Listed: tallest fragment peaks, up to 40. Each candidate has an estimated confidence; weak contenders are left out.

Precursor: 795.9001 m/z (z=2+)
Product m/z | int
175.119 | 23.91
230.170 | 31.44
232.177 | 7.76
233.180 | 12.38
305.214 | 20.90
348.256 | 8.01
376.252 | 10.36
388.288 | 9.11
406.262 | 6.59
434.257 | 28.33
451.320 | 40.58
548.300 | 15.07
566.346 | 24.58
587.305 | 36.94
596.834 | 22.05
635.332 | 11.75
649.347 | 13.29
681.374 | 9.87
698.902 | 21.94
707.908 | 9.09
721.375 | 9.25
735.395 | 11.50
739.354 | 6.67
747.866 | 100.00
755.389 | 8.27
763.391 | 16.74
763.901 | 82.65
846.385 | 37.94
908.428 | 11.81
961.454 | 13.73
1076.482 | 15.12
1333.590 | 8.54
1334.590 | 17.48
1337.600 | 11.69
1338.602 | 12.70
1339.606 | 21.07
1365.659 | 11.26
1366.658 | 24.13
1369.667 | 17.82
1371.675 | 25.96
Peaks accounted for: 451.320 = y1 +K[TMTpro] | 566.346 = y2 +D | 681.374 = y3 +D | 434.257 = b1 +[TMTpro]-E | 548.300 = b2 +N | 635.332 = b3 +S | 763.391 = b4 +Q | 961.454 = b6-CH4SO | 1076.482 = b7-CH4SO | 406.262 = a1 | 735.395 = a4 | 763.901 = precursor-CH4SO++ | 305.214 = intact tag
Best hit: [TMTpro]-ENSQM[Oxidation]DDK[TMTpro]
Match probability: 0.99
Chemical formula: C52[13C]14H109N13[15N]4O25S
Monoisotopic mass: 1589.7852 Da
Precursor mass error: +0.3 ppm
Backbone bonds with an ion: 7 of 7
Residues whose order the peaks leave open: none

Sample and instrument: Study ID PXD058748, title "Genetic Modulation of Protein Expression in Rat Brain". Material from Rattus norvegicus was analysed. Sample details: material: whole brain. enzyme=trypsin. Instrument: Orbitrap Fusion; fragmentation: HCD.